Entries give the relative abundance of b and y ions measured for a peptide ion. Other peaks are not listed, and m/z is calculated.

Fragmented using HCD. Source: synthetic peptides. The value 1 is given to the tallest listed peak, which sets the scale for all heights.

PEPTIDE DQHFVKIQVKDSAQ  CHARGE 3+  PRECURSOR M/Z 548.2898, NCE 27
147.0764, 1.00 <y1+>
218.1135, 0.08 <y2+>
244.0928, 0.23 <b2+>
305.1456, 0.01 <y3+>
378.1954, 0.03 <b6++>
381.1517, 0.39 <b3+>
388.2009, 0.02 <y7++>
420.1725, 0.01 <y4+>
434.7374, 0.09 <b7++>
444.7429, 0.06 <y8++>
498.7667, 0.05 <b8++>
508.7904, 0.15 <y9++>
528.2201, 0.19 <b4+>
558.3246, 0.17 <y10++>
612.3484, 0.03 <b10++>
627.2885, 0.15 <b5+>
631.8588, 0.46 <y11++>
647.3359, 0.22 <y6+>
669.8619, 0.06 <b11++>
700.3882, 0.63 <y12++>
713.3779, 0.08 <b12++>
748.8964, 0.39 <b13++>
755.3835, 0.08 <b6+>
775.3945, 0.15 <y7+>
868.4676, 0.03 <b7+>
888.4785, 0.07 <y8+>
996.5261, 0.02 <b8+>
1016.5735, 0.02 <y9+>
1095.5946, 0.03 <b9+>
1115.6418, 0.02 <y10+>

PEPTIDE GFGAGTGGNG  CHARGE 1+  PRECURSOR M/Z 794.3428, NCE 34
190.0822, 0.36 <y2+>
205.0972, 0.36 <b2+>
247.1037, 0.14 <y3+>
262.1186, 1.00 <b3+>
304.1252, 0.28 <y4+>
333.1557, 0.20 <b4+>
390.1772, 0.13 <b5+>
405.1729, 0.34 <y5+>
462.1943, 0.37 <y6+>
491.2249, 0.13 <b6+>
533.2314, 0.11 <y7+>
548.2463, 0.04 <b7+>
590.2529, 0.20 <y8+>
605.2678, 0.06 <b8+>
719.3107, 0.07 <b9+>

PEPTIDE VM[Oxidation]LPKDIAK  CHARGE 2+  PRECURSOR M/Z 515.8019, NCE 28
147.1128, 0.30 <y1+>
218.1499, 0.12 <y2+>
247.1111, 0.73 <b2+>
331.2340, 0.20 <y3+>
336.2080, 0.04 <y6++>
360.1952, 0.20 <b3+>
392.7500, 0.11 <y7++>
442.7491, 0.02 <b8++>
446.2609, 0.06 <y4+>
466.2677, 0.41 <y8++>
574.3559, 0.04 <y5+>
671.4086, 1.00 <y6+>
700.3698, 0.18 <b6+>
784.4927, 0.76 <y7+>
813.4539, 0.09 <b7+>
884.4910, 0.16 <b8+>
931.5281, 0.07 <y8+>

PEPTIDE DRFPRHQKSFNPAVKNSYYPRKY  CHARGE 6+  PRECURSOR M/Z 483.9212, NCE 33
182.0812, 0.38 <y1+>
272.1353, 0.07 <b2+>
282.1686, 0.12 <y4++>
310.1761, 0.07 <y2+>
336.6824, 0.12 <b5++>
355.8615, 0.10 <b8+++>
363.7003, 0.12 <y5++>
384.8722, 0.12 <b9+++>
405.2119, 0.24 <b6++>
406.8804, 0.02 <y9+++>
433.8950, 0.07 <b10+++>
445.2320, 0.07 <y6++>
469.2412, 0.19 <b7++>
471.9093, 0.33 <b11+++>
488.7480, 0.14 <y7++>
495.9331, 0.21 <y12+++>
504.2603, 0.24 <b12+++>
516.2565, 0.02 <b4+>
527.9393, 0.29 <b13+++>
533.2887, 0.21 <b8++>
545.7695, 0.21 <y8++>
560.9621, 0.05 <b14+++>
563.3300, 1.00 <y4+>
576.8047, 0.05 <b9++>
603.6604, 0.07 <b15+++>
609.8170, 0.19 <y9++>
641.6747, 0.02 <b16+++>
650.3389, 0.21 <b10++>
659.3511, 0.12 <y10++>
670.6854, 0.02 <b17+++>
672.3576, 0.05 <b5+>
694.8697, 0.05 <y11++>
707.3604, 0.24 <b11++>
726.3933, 0.26 <y5+>
743.3961, 0.12 <y12++>
791.4053, 0.12 <b13++>
840.9395, 0.05 <b14++>
889.4567, 0.10 <y6+>
976.4887, 0.07 <y7+>
1090.5316, 0.07 <y8+>

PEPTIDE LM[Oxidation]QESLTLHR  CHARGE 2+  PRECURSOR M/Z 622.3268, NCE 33
175.1190, 0.26 <y1+>
261.1267, 0.29 <b2+>
312.1779, 0.20 <y2+>
389.1853, 0.10 <b3+>
425.2619, 0.13 <y3+>
492.2671, 0.07 <y8++>
518.2279, 0.04 <b4+>
526.3096, 0.27 <y4+>
565.7848, 0.20 <y9++>
639.3937, 0.16 <y5+>
726.4257, 0.56 <y6+>
855.4683, 0.46 <y7+>
983.5269, 1.00 <y8+>
1130.5623, 0.02 <y9+>

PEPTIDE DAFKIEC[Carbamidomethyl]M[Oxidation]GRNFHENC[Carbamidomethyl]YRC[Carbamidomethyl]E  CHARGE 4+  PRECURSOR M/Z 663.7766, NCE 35
148.0604, 0.54 <y1+>
187.0713, 1.00 <b2+>
308.0911, 0.30 <y2+>
334.1397, 0.18 <b3+>
394.1467, 0.07 <y5++>
462.2347, 0.10 <b4+>
464.1922, 0.38 <y3+>
541.5782, 0.06 <b13+++>
547.8930, 0.05 <y12+++>
575.3188, 0.17 <b5+>
584.2189, 0.23 <y8++>
584.5925, 0.07 <b14+++>
612.7786, 0.04 <b10++>
622.6068, 0.06 <b15+++>
627.2555, 0.62 <y4+>
650.2484, 0.10 <y14+++>
669.8001, 0.15 <b11++>
693.2626, 0.21 <y15+++>
730.9573, 0.48 <y16+++>
743.3343, 0.16 <b12++>
773.6556, 0.33 <y17+++>
787.2862, 0.52 <y5+>
811.8638, 0.08 <b13++>
821.3359, 0.21 <y12++>
901.3291, 0.89 <y6+>
974.8689, 0.14 <y14++>
1030.3717, 0.56 <y7+>
1039.3903, 0.12 <y15++>
1095.9323, 0.08 <y16++>
1167.4307, 0.06 <y8+>

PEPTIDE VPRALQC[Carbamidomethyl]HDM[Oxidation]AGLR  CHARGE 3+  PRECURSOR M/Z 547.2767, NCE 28
175.1190, 0.20 <y1+>
333.2083, 0.07 <b6++>
345.2245, 0.07 <y3+>
408.1951, 0.27 <y7++>
416.2616, 0.20 <y4+>
481.7531, 0.33 <b8++>
488.2104, 0.20 <y8++>
537.3508, 0.13 <b5+>
539.2665, 1.00 <b9++>
563.2970, 0.33 <y5+>
612.7842, 0.20 <b10++>
644.3003, 0.07 <y11++>
665.4093, 0.27 <b6+>
676.8135, 0.20 <b12++>
678.3239, 0.53 <y6+>
733.3556, 0.13 <b13++>
770.8772, 0.20 <y13++>
815.3829, 0.13 <y7+>
825.4399, 0.27 <b7+>

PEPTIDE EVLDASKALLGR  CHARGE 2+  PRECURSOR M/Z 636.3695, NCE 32
175.1190, 0.08 <y1+>
229.1183, 0.82 <b2+>
232.1404, 0.16 <y2+>
329.2239, 0.04 <y6++>
342.2024, 0.05 <b3+>
345.2245, 0.15 <y3+>
372.7400, 0.06 <y7++>
408.2585, 0.26 <y8++>
457.2293, 0.10 <b4+>
458.3085, 0.25 <y4+>
465.7720, 0.34 <y9++>
522.3140, 1.00 <y10++>
528.2664, 0.04 <b5+>
529.3456, 0.62 <y5+>
571.8482, 0.20 <y11++>
615.2985, 0.02 <b6+>
657.4406, 0.35 <y6+>
743.3934, 0.01 <b7+>
744.4727, 0.76 <y7+>
814.4305, 0.04 <b8+>
815.5098, 0.63 <y8+>
927.5146, 0.02 <b9+>
930.5367, 0.99 <y9+>
1040.5986, 0.01 <b10+>
1043.6207, 0.77 <y10+>
1142.6892, 0.01 <y11+>

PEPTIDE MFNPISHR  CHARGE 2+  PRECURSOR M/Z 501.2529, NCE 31
175.1190, 0.11 <y1+>
279.1162, 0.25 <b2+>
305.1770, 0.20 <y5++>
312.1779, 0.04 <y2+>
362.1985, 0.09 <y6++>
393.1591, 0.09 <b3+>
399.2099, 0.19 <y3+>
435.7327, 0.03 <y7++>
512.2939, 0.10 <y4+>
609.3467, 1.00 <y5+>
723.3896, 0.51 <y6+>
870.4581, 0.13 <y7+>

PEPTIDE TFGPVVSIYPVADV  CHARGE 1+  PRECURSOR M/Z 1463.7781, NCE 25
500.2715, 0.88 <y5+>
502.2660, 0.16 <b5+>
601.3344, 0.33 <b6+>
663.3348, 1.00 <y6+>
688.3665, 0.14 <b7+>
776.4189, 0.06 <y7+>
801.4505, 0.39 <b8+>
863.4509, 0.18 <y8+>
962.5193, 0.11 <y9+>
964.5139, 0.86 <b9+>
1158.6405, 0.09 <y11+>
1160.6350, 0.21 <b11+>
1215.6620, 0.23 <y12+>
1231.6721, 0.15 <b12+>
1346.6991, 0.09 <b13+>

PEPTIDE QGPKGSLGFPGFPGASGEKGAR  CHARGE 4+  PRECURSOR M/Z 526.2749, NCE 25
310.4982, 0.02 <y10+++>
363.2007, 0.01 <b8++>
410.8790, 1.00 <y13+++>
436.7349, 0.05 <b9++>
459.9019, 0.04 <y14+++>
465.2436, 0.27 <y10++>
513.7720, 0.01 <b11++>
538.7778, 0.05 <y11++>
567.2885, 0.13 <y12++>
615.8149, 0.87 <y13++>
668.3726, 0.02 <b7+>
689.3491, 0.01 <y14++>
704.3686, 0.02 <y7+>
717.8599, 0.01 <y15++>
725.3940, 0.15 <b8+>
872.4625, 0.14 <b9+>
929.4799, 0.05 <y10+>

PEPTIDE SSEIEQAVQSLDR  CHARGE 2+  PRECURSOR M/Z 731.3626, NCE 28
175.0713, 0.08 <b2+>
175.1190, 0.12 <y1+>
290.1459, 0.11 <y2+>
304.1139, 0.56 <b3+>
403.2299, 0.08 <y3+>
417.1980, 0.18 <b4+>
458.7460, 0.02 <y8++>
490.2620, 0.37 <y4+>
546.2406, 0.11 <b5+>
579.8093, 0.03 <y10++>
618.3206, 0.51 <y5+>
644.3306, 0.03 <y11++>
674.2991, 0.05 <b6+>
717.3890, 0.54 <y6+>
745.3363, 0.13 <b7+>
788.4261, 0.64 <y7+>
844.4047, 0.06 <b8+>
916.4847, 0.71 <y8+>
1045.5272, 1.00 <y9+>
1158.6113, 0.26 <y10+>
1287.6539, 0.04 <y11+>